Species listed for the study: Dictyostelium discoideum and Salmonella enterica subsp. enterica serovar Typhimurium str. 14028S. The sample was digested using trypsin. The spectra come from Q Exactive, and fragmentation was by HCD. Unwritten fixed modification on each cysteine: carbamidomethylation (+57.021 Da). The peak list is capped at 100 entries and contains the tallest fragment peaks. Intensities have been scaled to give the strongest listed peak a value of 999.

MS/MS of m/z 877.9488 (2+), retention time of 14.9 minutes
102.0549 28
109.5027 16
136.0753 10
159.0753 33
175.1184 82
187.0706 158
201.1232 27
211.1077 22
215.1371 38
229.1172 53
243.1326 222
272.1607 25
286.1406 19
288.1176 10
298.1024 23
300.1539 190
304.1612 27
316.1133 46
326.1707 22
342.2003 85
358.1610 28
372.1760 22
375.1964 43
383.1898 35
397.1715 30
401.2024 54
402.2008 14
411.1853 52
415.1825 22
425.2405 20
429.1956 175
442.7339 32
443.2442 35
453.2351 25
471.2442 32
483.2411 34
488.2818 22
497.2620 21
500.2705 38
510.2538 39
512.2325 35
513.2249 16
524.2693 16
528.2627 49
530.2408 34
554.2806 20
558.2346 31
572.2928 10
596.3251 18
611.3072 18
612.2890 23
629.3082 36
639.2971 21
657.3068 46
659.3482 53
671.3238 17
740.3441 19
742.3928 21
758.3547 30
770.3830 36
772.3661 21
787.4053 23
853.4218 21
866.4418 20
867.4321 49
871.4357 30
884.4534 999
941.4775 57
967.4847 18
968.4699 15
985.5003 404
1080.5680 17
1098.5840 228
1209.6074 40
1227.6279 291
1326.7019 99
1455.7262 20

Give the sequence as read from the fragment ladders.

The precursor m/z of 877.9488 at charge 2+ translates to a neutral mass of 1753.883 Da.

y series | from C-terminus | start H2O + H+ (19.018):
y1 175.1184: +156.1006 = R
y2 304.1612: +129.0428 = E
y3 375.1964: +71.0352 = A
y4 488.2818: +113.0854 = L/I
y6 659.3482: +171.0664 = a gap (could be G + N, in either order)
y7 787.4053: +128.0571 = Q
y8 884.4534: +97.0481 = P
y9 985.5003: +101.0469 = T
y10 1098.5840: +113.0837 = L/I
y11 1227.6279: +129.0439 = E
y12 1326.7019: +99.0740 = V
y13 1455.7262: +129.0243 = E
What is left from the last y ion to MH+: 299.16 = a gap (could be L/I + W, in either order)

b series, read from the N-terminus, beginning at a proton (1.007):
b ion 187.0706: +186.0633 = a gap (could be W, or A + D, or E + G, in either order)
b ion 300.1539: +113.0833 = L/I
b ion 429.1956: +129.0417 = E
b ion 528.2627: +99.0671 = V
b ion 657.3068: +129.0441 = E
b ion 770.3830: +113.0762 = L/I
b ion 871.4357: +101.0527 = T

The steps fix <gap 186.0633>LEVELTPQ<gap 171.0664>LAER, where a mass stands for residues that they leave open. L is written for L/I.

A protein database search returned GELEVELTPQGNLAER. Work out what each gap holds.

The gap of 186.0633 is GE, calculated 186.064.
The gap of 171.0664 is GN, calculated 171.064.
Whole peptide: calculated 1753.885 Da, measured 1753.883.

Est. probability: 0.99
Fragment annotation: 175.1184 [y1], 304.1612 [y2], 375.1964 [y3], 488.2818 [y4], 659.3482 [y6], 787.4053 [y7], 884.4534 [y8], 442.7339 [y8(2+)], 985.5003 [y9], 1098.5840 [y10], 1227.6279 [y11], 1326.7019 [y12], 1455.7262 [y13], 187.0706 [b2], 300.1539 [b3], 429.1956 [b4], 528.2627 [b5], 657.3068 [b6], 770.3830 [b7], 871.4357 [b8], 866.4418 [y8-H2O], 867.4321 [y8-NH3], 967.4847 [y9-H2O], 968.4699 [y9-NH3], 1080.5680 [y10-H2O], 1209.6074 [y11-H2O], 411.1853 [b4-H2O], 510.2538 [b5-H2O], 639.2971 [b6-H2O], 853.4218 [b8-H2O], 159.0753 [a2], 272.1607 [a3], 401.2024 [a4], 500.2705 [a5], 629.3082 [a6], 742.3928 [a7], 201.1232 [internal-EV-CO], 211.1077 [internal-EV-H2O], 215.1371 [internal-LT], 229.1172 [internal-EV], 243.1326 [internal-EL], 342.2003 [internal-LEV], 358.1610 [internal-EVE], 372.1760 [internal-ELE], 471.2442 [internal-ELEV], 102.0549 [imm. E]